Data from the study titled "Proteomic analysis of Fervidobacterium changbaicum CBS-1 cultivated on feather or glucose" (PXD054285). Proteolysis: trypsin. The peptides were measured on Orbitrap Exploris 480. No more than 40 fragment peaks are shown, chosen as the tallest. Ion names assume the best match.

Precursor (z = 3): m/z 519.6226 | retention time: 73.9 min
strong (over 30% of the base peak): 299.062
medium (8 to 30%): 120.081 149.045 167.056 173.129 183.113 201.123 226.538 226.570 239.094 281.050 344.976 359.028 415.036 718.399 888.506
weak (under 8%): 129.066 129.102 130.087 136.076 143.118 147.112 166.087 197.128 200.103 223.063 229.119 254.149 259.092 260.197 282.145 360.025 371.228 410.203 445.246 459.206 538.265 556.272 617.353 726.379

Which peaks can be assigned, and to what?
147.11 [y_1 +K], 260.20 [y_2 +L], 617.35 [y_5 +VEE], 718.40 [y_6 +T], 888.51 [y_8 +GI], 229.12 [b_2 +EV], 556.27 [b_5 +AQQ], 726.38 [b_7 +IG], 129.10 [y_1-H2O], 130.09 [y_1-NH3], 371.23 [y_3-H2O], 282.15 [b_3-H2O], 410.20 [b_4-H2O], 538.27 [b_5-H2O], 201.12 [a_2], 459.21 [int. TVEE]

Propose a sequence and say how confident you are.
{"EVAQQIGITVEELK": 0.99}

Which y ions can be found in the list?
y1, y2, y5, y6 and y8.

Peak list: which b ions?
b2, b5 and b7.

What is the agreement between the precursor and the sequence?
We calculate m/z 519.6225, so the error is +0.1 ppm.